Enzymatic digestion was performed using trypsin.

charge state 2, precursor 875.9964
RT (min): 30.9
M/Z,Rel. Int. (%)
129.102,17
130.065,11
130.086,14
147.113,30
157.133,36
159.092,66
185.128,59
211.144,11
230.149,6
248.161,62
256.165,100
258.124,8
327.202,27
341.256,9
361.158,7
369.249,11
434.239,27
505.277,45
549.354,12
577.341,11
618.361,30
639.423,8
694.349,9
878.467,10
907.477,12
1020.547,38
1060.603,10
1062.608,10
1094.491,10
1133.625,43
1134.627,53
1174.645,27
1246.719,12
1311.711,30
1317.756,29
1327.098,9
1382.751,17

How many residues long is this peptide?
Peptide length = 16 residues.

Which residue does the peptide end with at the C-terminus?
K, that is, lysine.

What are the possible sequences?
AIALAHDNTLLLAWTK
Assignment confidence: secure

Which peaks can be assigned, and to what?
y(1) = 147.113 | y(2) = 248.161 | y(3) = 434.239 | y(4) = 505.277 | y(5) = 618.361 | y(10) = 1174.645 | y(11) = 1311.711 | y(12) = 1382.751 | b(2) = 185.128 | b(3) = 256.165 | b(4) = 369.249 | b(6) = 577.341 | b(10) = 1020.547 | b(11) = 1133.625 | b(12) = 1246.719 | b(13) = 1317.756 | y(1)-H2O = 129.102 | y(1)-NH3 = 130.086 | y(2)-H2O = 230.149 | a(2) = 157.133 | a(4) = 341.256 | a(6) = 549.354 | int. AW = 258.124 | immonium W = 159.092 | b(11) 13C = 1134.627

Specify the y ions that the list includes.
y1, y2, y3, y4, y5, y10, y11 and y12.

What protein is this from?
Transporter substrate-binding domain-containing protein (HGK51_05580, A0ABD7CE20, Helicobacter pylori), residues 192 to 207; it is shared, with other genes numbering 5.

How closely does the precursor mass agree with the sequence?
Taking 875.9962 as the calculated m/z, the error equals +0.3 ppm.